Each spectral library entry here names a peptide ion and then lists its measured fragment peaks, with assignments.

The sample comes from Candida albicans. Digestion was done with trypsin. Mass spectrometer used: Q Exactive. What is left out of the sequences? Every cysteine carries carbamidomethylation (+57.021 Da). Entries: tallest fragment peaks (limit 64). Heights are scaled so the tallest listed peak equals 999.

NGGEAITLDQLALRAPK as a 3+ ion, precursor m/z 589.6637
170.060 [999], 244.166 [871] = y2,
1225.725 [842] = y11, 655.427 [482] = y6,
129.103 [476] = y1-H2O, 1409.845 [405] = y13,
187.087 [322], 1124.677 [290] = y10,
978.523 [286], 1011.597 [259] = y9,
136.076 [226], 147.113 [209] = y1,
896.566 [188] = y8, 171.149 [167],
343.134 [163], 669.910 [155] = y12²⁺,
187.144 [149] = int IT-CO, 594.333 [149],
768.515 [143] = y7, 577.337 [134],
707.409 [130], 471.305 [130] = y4,
226.154 [120] = y2-H2O, 130.086 [104] = y1-NH3,
879.542 [97] = y8-NH3, 215.139 [95] = int IT,
706.392 [94], 175.119 [94],
280.165 [91], 826.973 [88] = y16²⁺,
907.501 [88], 558.820 [81],
615.334 [81], 390.167 [81],
514.273 [80], 315.205 [78] = y3,
212.066 [76] = b3-NH3, 584.390 [76] = y5,
341.110 [75] = b4-NH3, 287.146 [74],
440.781 [73], 683.336 [71],
263.140 [71], 244.094 [70] = int DQ,
229.094 [69] = b3, 506.301 [68] = y9²⁺,
696.934 [68], 157.134 [68] = int AI-CO,
143.117 [65], 185.129 [65] = int AI,
197.128 [64] = int IT-H2O, 201.125 [62],
231.114 [62], 199.145 [61],
463.203 [54], 414.271 [53],
258.109 [53] = int GEA, 440.277 [51] = y8-NH3²⁺,
270.181 [50], 187.072 [50] = int GE,
199.181 [50], 395.121 [49],
187.103 [48], 330.164 [48] = int TLD
Est. probability: 99%

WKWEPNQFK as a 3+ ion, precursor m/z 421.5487
1243.663 [999], 129.102 [940] = y1-H2O,
633.336 [472] = y5, 130.065 [459],
1371.757 [433], 159.092 [414] = imm W,
120.081 [410] = imm F, 170.060 [357],
771.486 [346], 999.596 [323],
132.081 [281], 1472.802 [279],
1114.625 [271], 536.284 [194] = y4,
405.215 [165] = y3-NH3, 175.119 [162],
147.113 [142] = y1, 456.235 [136],
744.363 [136] = y6-H2O, 340.161 [135] = int PNQ,
294.181 [134] = y2, 185.165 [131],
1354.725 [127], 663.345 [122],
102.055 [120] = imm E, 298.156 [120] = b2-NH3,
130.086 [112] = y1-NH3, 616.306 [106] = y5-NH3,
484.232 [90] = b3-NH3, 401.286 [85],
1225.661 [82], 404.231 [75] = y3-H2O,
136.076 [73], 212.102 [72],
519.256 [70] = y4-NH3, 244.131 [68],
219.149 [65], 149.023 [62],
585.334 [58], 1183.564 [57],
226.118 [56], 199.181 [55],
300.150 [55], 293.145 [53],
243.109 [52], 686.884 [50],
501.250 [49], 158.060 [46],
315.180 [45] = b2, 333.190 [42],
390.178 [42] = int NQF, 762.379 [41] = y6,
139.021 [40], 209.092 [40],
487.232 [39] = int PNQF, 195.113 [39],
213.160 [38], 472.221 [38],
101.071 [37] = imm Q, 113.071 [36],
727.346 [35], 270.160 [35],
437.251 [35], 912.436 [35]
Est. probability: 99%

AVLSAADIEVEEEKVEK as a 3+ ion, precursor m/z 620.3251
1011.541 [999], 1022.522 [688],
1575.771 [452] = y14, 143.118 [445] = a2,
951.490 [441], 187.144 [421],
1118.567 [383] = y9, 890.446 [371] = y7,
801.401 [353], 989.516 [314] = y8,
749.429 [308], 200.139 [299],
864.460 [292], 1346.660 [262] = y11,
171.113 [261] = b2, 529.311 [245],
688.316 [240], 1417.716 [235] = y12,
215.139 [233], 573.287 [211],
345.140 [202] = int SAAD, 1527.747 [187],
1063.523 [182], 579.327 [171],
201.124 [158], 458.224 [144],
900.472 [143], 1430.690 [142],
666.371 [134], 843.413 [121],
761.407 [118] = y6, 129.102 [118] = y1-H2O,
914.484 [113], 503.321 [110] = y4,
136.076 [100], 211.145 [98],
183.113 [97], 183.150 [97],
159.076 [96], 1232.646 [96],
147.113 [95] = y1, 254.150 [92] = int LSA-H2O,
744.876 [91] = y13²⁺, 1230.664 [89],
829.428 [88], 175.118 [85],
1100.551 [84] = y9-H2O, 893.459 [84],
217.134 [75], 508.290 [73],
1283.613 [72], 173.128 [69],
440.213 [67], 915.502 [66],
872.431 [61] = y7-H2O, 845.431 [61],
286.176 [58], 343.197 [56] = int LSAA,
792.410 [56] = b15²⁺, 258.109 [56] = int AAD,
272.160 [56] = int LSA, 315.130 [55],
794.912 [55], 972.459 [55]
Est. probability: 99%